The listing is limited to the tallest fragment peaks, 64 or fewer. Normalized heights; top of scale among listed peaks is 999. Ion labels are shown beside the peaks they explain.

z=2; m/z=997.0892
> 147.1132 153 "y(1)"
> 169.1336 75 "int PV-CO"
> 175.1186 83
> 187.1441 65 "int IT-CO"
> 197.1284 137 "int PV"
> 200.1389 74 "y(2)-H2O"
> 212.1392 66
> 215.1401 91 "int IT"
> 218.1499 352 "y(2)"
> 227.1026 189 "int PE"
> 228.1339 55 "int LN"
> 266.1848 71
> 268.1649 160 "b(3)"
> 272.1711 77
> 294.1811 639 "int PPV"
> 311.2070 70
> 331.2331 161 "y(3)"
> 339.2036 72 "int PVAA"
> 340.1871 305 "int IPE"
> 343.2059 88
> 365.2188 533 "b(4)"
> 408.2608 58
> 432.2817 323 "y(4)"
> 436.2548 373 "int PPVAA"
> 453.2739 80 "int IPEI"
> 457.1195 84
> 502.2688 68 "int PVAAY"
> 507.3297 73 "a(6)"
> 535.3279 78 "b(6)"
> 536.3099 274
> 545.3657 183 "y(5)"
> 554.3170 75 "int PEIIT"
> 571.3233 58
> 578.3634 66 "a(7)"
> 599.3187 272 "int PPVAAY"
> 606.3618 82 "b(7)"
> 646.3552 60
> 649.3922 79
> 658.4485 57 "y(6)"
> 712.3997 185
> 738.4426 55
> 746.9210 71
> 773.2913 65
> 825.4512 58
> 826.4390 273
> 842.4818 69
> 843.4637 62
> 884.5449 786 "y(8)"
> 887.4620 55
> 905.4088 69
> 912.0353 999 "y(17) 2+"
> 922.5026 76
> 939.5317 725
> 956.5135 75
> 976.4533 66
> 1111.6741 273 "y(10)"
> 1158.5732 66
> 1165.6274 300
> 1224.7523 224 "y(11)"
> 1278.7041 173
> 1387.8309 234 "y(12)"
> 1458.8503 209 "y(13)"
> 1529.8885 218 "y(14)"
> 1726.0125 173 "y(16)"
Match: GLPPVAAYLNIPEIITIAK
Confidence: 0.99
Elemental formula: C95H157N21O25 | Mass error: -1.1 ppm | Intensity explained: 69% | Backbone bonds with an ion: 15 of 18 | Species: Dreissena polymorpha | Residues the ladder does not order: G1-L2, N10-I11, P12-E13

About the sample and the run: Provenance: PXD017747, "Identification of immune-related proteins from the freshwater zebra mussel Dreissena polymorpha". Source species: Dreissena polymorpha. Digestion enzyme: trypsin. Spectra from Q Exactive HF.